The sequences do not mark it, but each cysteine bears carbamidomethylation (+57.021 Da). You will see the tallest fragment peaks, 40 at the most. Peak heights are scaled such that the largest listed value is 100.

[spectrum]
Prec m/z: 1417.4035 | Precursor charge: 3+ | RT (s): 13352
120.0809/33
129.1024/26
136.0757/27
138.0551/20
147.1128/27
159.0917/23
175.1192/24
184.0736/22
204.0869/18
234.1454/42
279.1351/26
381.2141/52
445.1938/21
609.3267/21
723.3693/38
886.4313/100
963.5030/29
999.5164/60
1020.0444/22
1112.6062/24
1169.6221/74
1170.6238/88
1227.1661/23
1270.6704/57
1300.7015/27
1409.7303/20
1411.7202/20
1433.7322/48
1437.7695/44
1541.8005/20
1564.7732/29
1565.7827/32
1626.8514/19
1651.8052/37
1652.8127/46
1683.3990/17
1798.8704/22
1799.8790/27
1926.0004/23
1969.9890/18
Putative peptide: IDSEIWNIFFGGRYIILLMGLFSMYTGLIYNDIFSK
Reliability: probable
Modifications: none | Error: +5.0 ppm | Matched intensity: 72% | Bonds covered: 15 of 35 | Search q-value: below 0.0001 | Observed mass: 4249.189 Da | Order not fixed by the main ion series: I1-E4, I5-L21, D32-I33
Fragment matches:
  147.1128 y1
  234.1454 y2
  381.2141 y3
  609.3267 y5
  723.3693 y6
  886.4313 y7
  999.5164 y8
  1112.6062 y9
  1169.6221 y10
  1270.6704 y11
  1433.7322 y12
  1564.7732 y13
  1651.8052 y14
  1798.8704 y15
  445.1938 b4
  129.1024 y1-H2O
  1411.7202 precursor-NH3^3
  120.0809 imm(F)
  136.0757 imm(Y)
  159.0917 imm(W)
  1170.6238 y10 M+1
  1565.7827 y13 M+1
  1652.8127 y14 M+1
  1799.8790 y15 M+1

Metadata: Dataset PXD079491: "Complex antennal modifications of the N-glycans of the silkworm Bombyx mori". The sample was prepared from Bombyx mori. Silkworm proteins, HILIC-enriched and trypsin-digested in solution (or gel bands in-gel digested), run on an Ultimate 3000 nano-HPLC with PepMap precolumn and a Q Exactive HF by LC-MS/MS. Recorded for this sample: extract: HILIC glycopeptide enrichment, trypsin in-solution digest. Protease: trypsin. Run on Q Exactive HF, fragmented with HCD.